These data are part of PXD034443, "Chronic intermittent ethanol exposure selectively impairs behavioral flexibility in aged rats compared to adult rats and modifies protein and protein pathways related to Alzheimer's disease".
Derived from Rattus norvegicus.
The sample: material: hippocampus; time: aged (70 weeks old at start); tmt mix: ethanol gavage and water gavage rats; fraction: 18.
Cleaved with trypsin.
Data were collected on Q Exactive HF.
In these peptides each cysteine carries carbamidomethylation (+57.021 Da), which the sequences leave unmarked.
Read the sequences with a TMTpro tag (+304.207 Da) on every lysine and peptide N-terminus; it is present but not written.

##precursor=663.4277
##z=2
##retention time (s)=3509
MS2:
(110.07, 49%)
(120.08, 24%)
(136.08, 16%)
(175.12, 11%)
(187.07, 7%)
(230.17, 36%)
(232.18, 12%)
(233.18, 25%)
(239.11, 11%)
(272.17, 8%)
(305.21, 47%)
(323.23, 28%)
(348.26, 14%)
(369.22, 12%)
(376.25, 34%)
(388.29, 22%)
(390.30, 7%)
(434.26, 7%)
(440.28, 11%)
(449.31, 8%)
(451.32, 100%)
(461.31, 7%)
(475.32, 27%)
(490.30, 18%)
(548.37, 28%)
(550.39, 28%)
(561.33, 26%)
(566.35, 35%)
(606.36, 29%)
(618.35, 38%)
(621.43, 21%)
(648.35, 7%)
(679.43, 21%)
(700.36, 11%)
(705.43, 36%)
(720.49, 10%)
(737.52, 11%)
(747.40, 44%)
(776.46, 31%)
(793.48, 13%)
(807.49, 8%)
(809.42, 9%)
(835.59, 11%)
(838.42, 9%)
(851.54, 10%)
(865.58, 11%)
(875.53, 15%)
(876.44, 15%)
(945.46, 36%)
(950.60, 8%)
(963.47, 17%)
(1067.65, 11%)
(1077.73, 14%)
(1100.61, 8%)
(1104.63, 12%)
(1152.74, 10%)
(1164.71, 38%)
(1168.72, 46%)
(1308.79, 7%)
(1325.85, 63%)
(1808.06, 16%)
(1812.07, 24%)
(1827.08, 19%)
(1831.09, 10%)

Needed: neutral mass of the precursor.
1324.841 Da. Working: subtract the proton mass 1.00728 from the m/z, then multiply by 2.

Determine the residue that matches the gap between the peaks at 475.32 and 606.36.
Gap 131.04: methionine (M), residue mass 131.04.

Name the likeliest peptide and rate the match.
{"AVMVAVK": "confident"}

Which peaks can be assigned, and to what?
451.32 → y_1+
550.39 → y_2+
621.43 → y_3+
720.49 → y_4+
851.54 → y_5+
950.60 → y_6+
376.25 → b_1+
475.32 → b_2+
606.36 → b_3+
705.43 → b_4+
776.46 → b_5+
875.53 → b_6+
348.26 → a_1+
1325.85 → precursor+
305.21 → intact tag

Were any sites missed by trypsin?
None.

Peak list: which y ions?
y1, y2, y3, y4, y5 and y6.